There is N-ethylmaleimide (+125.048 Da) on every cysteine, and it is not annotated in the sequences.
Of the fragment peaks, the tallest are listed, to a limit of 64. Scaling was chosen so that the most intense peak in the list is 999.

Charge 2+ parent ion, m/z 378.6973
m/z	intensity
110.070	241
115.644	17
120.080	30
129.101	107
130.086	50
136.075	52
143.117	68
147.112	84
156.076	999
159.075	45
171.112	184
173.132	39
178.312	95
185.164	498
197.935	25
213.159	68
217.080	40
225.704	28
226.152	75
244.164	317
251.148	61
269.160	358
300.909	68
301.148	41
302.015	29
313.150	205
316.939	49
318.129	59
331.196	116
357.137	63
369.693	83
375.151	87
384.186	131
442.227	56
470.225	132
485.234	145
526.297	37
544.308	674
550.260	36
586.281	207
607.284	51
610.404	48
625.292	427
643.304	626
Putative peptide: LGTTDLH (possible); or IGTTDLH (possible)
Neutral mass: 755.380 Da
Ion assignments for the leading candidate:
156.076 → y1
269.160 → y2
384.186 → y3
485.234 → y4
586.281 → y5
643.304 → y6
171.112 → b2
251.148 → y2-H2O
625.292 → y6-H2O
313.150 → y6-H2O++
470.225 → b5-H2O
143.117 → a2
244.164 → a3
369.693 → precursor-H2O++
159.075 → internal GT
217.080 → internal TD
318.129 → internal TTD
375.151 → internal GTTD
110.070 → immonium H

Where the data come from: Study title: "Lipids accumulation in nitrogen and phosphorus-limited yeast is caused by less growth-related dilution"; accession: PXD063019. Species in the dataset: Yarrowia lipolytica and Rhodotorula toruloides. Sample conditions: strain: IFO0880; material: cells; method: label-free data-dependent acquisition, Orbitrap Fusion Lumos. The enzyme used for digestion was trypsin. Ions fragmented via HCD.